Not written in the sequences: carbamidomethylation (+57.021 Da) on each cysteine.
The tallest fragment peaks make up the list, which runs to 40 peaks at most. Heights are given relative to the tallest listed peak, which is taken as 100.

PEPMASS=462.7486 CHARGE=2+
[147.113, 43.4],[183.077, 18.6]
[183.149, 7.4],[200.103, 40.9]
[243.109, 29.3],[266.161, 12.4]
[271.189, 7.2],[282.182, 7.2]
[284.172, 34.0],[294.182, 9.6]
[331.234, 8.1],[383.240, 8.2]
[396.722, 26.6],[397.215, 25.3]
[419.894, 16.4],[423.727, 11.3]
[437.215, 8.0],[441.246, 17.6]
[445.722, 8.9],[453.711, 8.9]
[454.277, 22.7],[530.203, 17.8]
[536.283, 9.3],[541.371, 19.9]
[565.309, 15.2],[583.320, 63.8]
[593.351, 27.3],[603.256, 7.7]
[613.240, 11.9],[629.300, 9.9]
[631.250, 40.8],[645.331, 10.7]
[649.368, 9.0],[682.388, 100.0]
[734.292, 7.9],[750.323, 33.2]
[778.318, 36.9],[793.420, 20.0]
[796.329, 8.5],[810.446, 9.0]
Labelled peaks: 147.113: y1 +K, 284.172: y2 +H, 383.240: y3 +V, 454.277: y4 +A, 583.320: y5 +E, 682.388: y6 +V, 810.446: y7 +Q, 243.109: b2 +[Carbamyl]-AQ, 266.161: y2-H2O, 565.309: y5-H2O, 793.420: y7-NH3, 396.722: y7-H2O^2+, 397.215: y7-NH3^2+, 437.215: internal-EAVH
Assignment: [Carbamyl]-AQVEAVHK, 0.90
Modified residues: carbamylation on the N-terminus
Chemical formula: C39H65N13O13
Monoisotopic mass: 923.4825 Da
Matched intensity: 50%
Bond coverage: 7 of 7
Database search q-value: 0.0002
Neutral mass: 923.483 Da
Order taken from the database: none

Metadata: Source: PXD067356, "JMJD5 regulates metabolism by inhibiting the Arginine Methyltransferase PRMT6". The study covers Homo sapiens and Mus musculus. Recorded for this sample: genotype: JMJD5 wild type. The peptides come from proteins digested with trypsin. These are HCD spectra acquired on Orbitrap Fusion Lumos.